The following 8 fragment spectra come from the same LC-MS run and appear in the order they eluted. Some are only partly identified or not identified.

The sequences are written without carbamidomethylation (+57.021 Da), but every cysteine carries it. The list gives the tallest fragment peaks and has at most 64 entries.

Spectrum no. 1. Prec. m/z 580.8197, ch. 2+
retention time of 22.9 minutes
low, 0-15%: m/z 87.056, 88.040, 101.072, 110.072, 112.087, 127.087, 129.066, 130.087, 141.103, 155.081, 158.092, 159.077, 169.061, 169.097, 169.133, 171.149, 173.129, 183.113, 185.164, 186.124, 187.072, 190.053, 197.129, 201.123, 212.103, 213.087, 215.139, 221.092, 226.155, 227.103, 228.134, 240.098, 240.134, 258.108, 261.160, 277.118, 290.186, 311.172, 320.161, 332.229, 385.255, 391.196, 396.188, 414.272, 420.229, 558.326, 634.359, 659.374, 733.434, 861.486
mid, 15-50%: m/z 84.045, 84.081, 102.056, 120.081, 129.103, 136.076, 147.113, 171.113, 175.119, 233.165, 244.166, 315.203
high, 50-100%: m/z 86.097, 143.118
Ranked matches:
#1 AVEGAVGYVAPK	99%
Modified residues: none; Molecular formula: C53H85N13O16; Precursor mass error: +1.0 ppm; Matched intensity: 52%; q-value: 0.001; Cleavage: one end was not made by the enzyme
Fragment matches: 147.113 y1, 244.166 y2, 315.203 y3, 414.272 y4, 634.359 y6, 861.486 y9, 171.113 b2, 129.103 y1-H2O, 130.087 y1-NH3, 226.155 y2-H2O, 143.118 a2, 228.134 int GAV, 240.098 int EGA-H2O, 258.108 int EGA, 320.161 int VGY, 391.196 int AVGY, 84.045 Imm-E-H2O, 84.081 Imm-K-NH3, 102.056 Imm-E, 136.076 Imm-Y

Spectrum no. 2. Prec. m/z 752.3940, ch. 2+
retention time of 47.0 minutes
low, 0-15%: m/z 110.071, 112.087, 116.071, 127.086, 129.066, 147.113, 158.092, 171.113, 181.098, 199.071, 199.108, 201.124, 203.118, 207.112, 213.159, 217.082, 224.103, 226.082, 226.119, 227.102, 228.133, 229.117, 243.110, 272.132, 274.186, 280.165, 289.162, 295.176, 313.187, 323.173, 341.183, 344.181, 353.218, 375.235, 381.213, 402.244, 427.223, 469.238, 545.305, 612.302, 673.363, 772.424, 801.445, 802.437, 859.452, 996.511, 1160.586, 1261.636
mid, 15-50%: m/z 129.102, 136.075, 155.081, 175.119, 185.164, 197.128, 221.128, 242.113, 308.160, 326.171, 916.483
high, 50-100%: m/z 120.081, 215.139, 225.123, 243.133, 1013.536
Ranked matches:
#1 ELTFPGSVQE(me)INR	90%
Modified residues: methylation on E10; Molecular formula: C66H106N18O22; Precursor mass error: +0.4 ppm; Matched intensity: 63%; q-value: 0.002
Fragment matches: 175.119 y1, 289.162 y2, 402.244 y3, 545.305 y4, 673.363 y5, 772.424 y6, 859.452 y7, 916.483 y8, 1013.536 y9, 1261.636 y11, 243.133 b2, 344.181 b3, 158.092 y1-NH3, 272.132 y2-NH3, 996.511 y9-NH3, 225.123 b2-H2O, 326.171 b3-H2O, 215.139 a2, 127.086 int PG-CO, 155.081 int PG, 224.103 int PGS-H2O, 228.133 int VQ, 242.113 int PGS, 341.183 int PGSV, 469.238 int PGSVQ, 612.302 int PGSVQE(me), 112.087 Imm-R-NH3, 120.081 Imm-F

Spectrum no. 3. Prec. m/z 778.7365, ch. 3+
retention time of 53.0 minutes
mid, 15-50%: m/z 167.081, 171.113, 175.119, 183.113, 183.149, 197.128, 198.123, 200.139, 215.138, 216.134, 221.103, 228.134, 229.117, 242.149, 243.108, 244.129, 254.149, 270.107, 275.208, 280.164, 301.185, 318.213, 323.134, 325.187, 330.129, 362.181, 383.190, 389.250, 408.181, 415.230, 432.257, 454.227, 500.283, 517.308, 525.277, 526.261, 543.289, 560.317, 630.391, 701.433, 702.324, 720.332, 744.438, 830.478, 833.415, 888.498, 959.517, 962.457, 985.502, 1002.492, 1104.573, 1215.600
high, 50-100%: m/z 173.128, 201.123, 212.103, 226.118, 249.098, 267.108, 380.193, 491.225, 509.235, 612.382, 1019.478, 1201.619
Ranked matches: unknown

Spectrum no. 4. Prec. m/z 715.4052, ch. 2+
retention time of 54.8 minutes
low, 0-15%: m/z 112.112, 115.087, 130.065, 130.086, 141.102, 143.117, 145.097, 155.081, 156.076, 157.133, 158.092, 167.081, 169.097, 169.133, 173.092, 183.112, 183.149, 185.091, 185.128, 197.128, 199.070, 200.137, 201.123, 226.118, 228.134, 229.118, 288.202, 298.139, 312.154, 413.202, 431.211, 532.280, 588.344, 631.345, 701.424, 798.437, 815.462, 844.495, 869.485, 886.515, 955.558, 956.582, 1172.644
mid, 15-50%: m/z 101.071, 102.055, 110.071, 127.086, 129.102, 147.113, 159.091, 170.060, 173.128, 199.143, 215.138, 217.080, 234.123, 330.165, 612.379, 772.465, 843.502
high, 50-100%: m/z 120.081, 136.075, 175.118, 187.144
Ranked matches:
#1 TLDTLAAIVGK(carb)ER	80%
Fragment matches: 175.118 y1, 532.280 y4, 631.345 y5, 815.462 y7, 886.515 y8, 215.138 b2, 330.165 b3, 431.211 b4, 955.558 b10, 158.092 y1-NH3, 798.437 y7-NH3, 869.485 y8-NH3, 197.128 b2-H2O, 312.154 b3-H2O, 413.202 b4-H2O, 187.144 a2, 102.055 Imm-E

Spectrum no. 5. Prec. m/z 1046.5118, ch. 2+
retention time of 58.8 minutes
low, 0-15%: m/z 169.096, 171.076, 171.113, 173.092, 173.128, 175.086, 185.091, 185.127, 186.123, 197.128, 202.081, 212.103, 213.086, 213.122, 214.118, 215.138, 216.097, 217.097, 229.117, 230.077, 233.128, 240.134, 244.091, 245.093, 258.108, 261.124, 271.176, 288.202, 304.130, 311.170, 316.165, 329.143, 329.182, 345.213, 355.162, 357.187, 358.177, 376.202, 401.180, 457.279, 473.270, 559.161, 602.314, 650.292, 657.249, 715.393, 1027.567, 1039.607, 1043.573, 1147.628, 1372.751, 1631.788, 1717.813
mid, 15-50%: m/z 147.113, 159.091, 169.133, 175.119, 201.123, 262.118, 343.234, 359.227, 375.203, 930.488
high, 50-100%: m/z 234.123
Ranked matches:
#1 NFLSGSDDNVISQIENP(ox)VK	70%
Fragment matches: 147.113 y1, 359.227 y3, 473.270 y4, 602.314 y5, 715.393 y6, 930.488 y8, 1043.573 y9, 1717.813 y16, 262.118 b2, 375.203 b3, 245.093 b2-NH3, 357.187 b3-H2O, 358.177 b3-NH3, 234.123 a2, 173.128 int LS-CO, 185.127 int P(ox)V-CO, 186.123 int NV-CO, 201.123 int LS, 202.081 int DN-CO, 213.122 int P(ox)V, 214.118 int NV, 216.097 int SQ, 230.077 int DN, 244.091 int EN, 311.170 int ISQ-H2O, 329.143 int DNV, 329.182 int ISQ

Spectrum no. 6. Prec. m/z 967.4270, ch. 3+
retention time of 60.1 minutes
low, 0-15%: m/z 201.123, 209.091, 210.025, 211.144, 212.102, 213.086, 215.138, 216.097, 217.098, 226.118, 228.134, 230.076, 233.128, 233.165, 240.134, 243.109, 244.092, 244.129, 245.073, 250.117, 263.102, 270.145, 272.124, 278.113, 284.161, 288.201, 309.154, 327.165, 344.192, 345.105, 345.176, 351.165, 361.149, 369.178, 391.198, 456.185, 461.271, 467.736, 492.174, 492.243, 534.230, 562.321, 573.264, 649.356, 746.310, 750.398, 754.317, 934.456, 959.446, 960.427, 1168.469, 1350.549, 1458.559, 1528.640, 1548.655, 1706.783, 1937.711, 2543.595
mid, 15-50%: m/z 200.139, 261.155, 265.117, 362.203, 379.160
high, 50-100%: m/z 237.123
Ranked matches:
#1 TYNIFDNDPDFRDDYGW(ox)TSTVTNK	30%
#2 TYNIFDNDP(ox)DFRDDYGWTSTVTNK	5%
The site of the modification is ambiguous.
Fragment matches (first sequence): 261.155 y2, 362.203 y3, 461.271 y4, 562.321 y5, 649.356 y6, 750.398 y7, 265.117 b2, 379.160 b3, 492.243 b4, 244.129 y2-NH3, 344.192 y3-H2O, 345.176 y3-NH3, 934.456 y8-H2O, 467.736 y8-H2O++, 361.149 b3-H2O, 237.123 a2, 351.165 a3, 200.139 int NI-CO, 201.123 int TV, 213.086 int DP, 216.097 int TN, 228.134 int NI, 230.076 int DN, 250.117 int YN-CO, 263.102 int FD, 278.113 int YN, 345.105 int DND, 391.198 int YNI, 492.174 int FDND, 534.230 int DFRD, 746.310 int PDFRDD

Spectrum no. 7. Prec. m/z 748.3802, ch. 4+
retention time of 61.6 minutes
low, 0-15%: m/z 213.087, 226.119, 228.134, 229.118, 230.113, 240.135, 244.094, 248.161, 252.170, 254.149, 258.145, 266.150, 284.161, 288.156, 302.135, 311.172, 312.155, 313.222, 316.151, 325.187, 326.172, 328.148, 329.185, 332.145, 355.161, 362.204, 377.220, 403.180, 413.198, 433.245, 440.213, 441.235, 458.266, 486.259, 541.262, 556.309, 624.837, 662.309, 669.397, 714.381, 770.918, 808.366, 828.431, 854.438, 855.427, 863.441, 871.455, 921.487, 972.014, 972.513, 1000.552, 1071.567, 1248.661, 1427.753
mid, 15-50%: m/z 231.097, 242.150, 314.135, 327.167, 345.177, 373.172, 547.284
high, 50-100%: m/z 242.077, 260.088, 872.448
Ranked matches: unassigned

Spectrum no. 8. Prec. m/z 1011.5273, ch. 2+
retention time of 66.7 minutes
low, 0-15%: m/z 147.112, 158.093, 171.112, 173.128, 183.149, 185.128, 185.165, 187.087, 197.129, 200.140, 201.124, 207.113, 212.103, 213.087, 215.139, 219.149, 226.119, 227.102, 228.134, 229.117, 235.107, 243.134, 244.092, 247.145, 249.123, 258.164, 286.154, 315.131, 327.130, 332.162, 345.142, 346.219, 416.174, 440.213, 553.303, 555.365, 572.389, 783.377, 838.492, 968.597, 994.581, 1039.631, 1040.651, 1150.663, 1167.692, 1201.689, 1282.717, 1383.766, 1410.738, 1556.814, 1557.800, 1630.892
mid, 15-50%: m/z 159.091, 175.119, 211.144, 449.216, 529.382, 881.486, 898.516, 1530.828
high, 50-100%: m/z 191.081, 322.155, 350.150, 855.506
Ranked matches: unknown

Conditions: The proteins were cleaved with trypsin. Fragmentation mode: HCD.